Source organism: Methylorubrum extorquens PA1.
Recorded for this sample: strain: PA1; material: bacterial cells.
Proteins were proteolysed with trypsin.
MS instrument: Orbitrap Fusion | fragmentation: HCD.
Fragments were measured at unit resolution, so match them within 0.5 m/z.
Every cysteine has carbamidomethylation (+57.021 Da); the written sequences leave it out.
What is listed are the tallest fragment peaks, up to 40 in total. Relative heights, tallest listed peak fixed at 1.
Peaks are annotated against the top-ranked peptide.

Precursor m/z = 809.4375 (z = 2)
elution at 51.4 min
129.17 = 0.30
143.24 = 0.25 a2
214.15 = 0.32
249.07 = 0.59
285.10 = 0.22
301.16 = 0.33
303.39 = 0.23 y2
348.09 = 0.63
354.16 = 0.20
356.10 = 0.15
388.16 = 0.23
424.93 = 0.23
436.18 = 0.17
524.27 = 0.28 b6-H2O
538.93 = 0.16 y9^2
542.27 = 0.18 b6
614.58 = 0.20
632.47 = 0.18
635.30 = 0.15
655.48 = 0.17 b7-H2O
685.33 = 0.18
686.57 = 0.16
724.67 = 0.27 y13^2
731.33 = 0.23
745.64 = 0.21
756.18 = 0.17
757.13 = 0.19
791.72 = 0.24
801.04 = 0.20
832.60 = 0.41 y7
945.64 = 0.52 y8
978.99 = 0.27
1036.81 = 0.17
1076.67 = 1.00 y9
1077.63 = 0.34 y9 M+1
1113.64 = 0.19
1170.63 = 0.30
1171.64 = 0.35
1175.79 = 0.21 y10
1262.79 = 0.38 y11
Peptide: GINASVMLTEEAVKR (prob. 99%)
Monoisotopic mass: 1616.8556 Da
Share of listed intensity explained: 40%
Cleavages seen: 7 of 14
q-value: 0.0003
Protein's organism: Methylorubrum extorquens
Neutral mass: 1616.860 Da
Stretches of unproven order: G1-I2, N3-A4, T9-V13, K14-R15